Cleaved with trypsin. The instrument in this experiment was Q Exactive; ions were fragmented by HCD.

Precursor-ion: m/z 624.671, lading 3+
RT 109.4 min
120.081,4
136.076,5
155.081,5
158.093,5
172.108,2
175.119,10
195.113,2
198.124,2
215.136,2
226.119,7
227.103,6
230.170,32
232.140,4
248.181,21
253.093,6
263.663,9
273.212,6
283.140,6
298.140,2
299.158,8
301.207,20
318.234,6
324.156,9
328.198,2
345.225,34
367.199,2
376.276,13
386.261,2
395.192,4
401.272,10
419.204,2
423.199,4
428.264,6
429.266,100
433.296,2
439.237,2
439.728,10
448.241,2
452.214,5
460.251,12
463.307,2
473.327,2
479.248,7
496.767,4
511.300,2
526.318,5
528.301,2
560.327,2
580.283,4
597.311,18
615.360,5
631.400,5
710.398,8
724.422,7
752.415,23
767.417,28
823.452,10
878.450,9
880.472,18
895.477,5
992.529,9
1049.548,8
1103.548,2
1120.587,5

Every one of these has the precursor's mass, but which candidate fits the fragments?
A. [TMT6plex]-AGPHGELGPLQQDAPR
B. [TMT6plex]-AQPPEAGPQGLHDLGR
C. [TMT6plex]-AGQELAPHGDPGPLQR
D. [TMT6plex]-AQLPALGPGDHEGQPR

Final answer: B, [TMT6plex]-AQPPEAGPQGLHDLGR. A count of matched b and y ions gives 3 for A, 20 for B, 2 for C and 3 for D.

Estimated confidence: 99%
Fragment annotation: 155.081 (GP internal), 158.093 (y1-NH3), 175.119 (y1), 195.113 (PP internal), 198.124 (QP-CO internal), 226.119 (QP internal), 227.103 (PE internal), 230.170 (whole tag), 232.140 (y2), 253.093 (HD internal), 273.212 (a1), 283.140 (GPQ internal), 298.140 (PEA internal), 299.158 (y5 2+), 301.207 (b1), 324.156 (PPE internal), 328.198 (y3-NH3), 345.225 (y3), 395.192 (PPEA internal), 401.272 (a2), 423.199 (GLHD internal), 429.266 (b2), 439.237 (y8-H2O 2+), 439.728 (y8-NH3 2+), 448.241 (y8 2+), 452.214 (QPPE internal), 460.251 (y4), 496.767 (y9 2+), 526.318 (b3), 580.283 (y5-NH3), 597.311 (y5), 710.398 (y6), 724.422 (a5), 752.415 (b5), 767.417 (y7), 823.452 (b6), 878.450 (y8-NH3), 880.472 (b7), 895.477 (y8), 992.529 (y9), 1049.548 (y10), 1120.587 (y11)